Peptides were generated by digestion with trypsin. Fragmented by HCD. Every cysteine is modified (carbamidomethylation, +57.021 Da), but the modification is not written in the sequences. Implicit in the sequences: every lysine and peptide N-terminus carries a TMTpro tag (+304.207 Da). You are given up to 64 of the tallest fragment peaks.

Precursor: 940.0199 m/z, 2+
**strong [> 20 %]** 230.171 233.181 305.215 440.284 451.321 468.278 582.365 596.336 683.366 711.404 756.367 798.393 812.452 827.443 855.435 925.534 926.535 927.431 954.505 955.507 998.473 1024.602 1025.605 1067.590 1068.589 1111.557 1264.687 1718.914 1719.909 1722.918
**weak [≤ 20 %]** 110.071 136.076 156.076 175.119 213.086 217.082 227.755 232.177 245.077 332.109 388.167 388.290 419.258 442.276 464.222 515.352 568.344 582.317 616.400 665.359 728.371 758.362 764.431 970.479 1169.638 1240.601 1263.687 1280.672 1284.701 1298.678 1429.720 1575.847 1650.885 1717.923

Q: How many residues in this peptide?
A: Residue count: 10.

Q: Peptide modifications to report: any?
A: No reportable modification.

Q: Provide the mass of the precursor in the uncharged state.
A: The value is 1878.025 Da, the product of (m/z − 1.00728) and 2.

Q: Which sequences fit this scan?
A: YQCVVLTEMK
Match probability: 99%

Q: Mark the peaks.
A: 451.321 is y1; 582.365 is y2; 711.404 is y3; 812.452 is y4; 925.534 is y5; 1024.602 is y6; 468.278 is b1; 596.336 is b2; 756.367 is b3; 855.435 is b4; 954.505 is b5; 1067.590 is b6; 440.284 is a1; 568.344 is a2; 728.371 is a3; 827.443 is a4; 388.167 is int QCV; 136.076 is imm. Y; 305.215 is tag ion; 926.535 is y5 iso1; 1025.605 is y6 iso1

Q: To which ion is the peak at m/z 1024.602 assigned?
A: The ion y6 accounts for m/z 1024.602: the last 6 residues (VLTEMK), charge 1+.

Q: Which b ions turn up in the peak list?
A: b1, b2, b3, b4, b5 and b6.

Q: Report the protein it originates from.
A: Ubiquitin-like modifier-activating enzyme 6 (UBA6, A0AVT1), residues 154 to 163.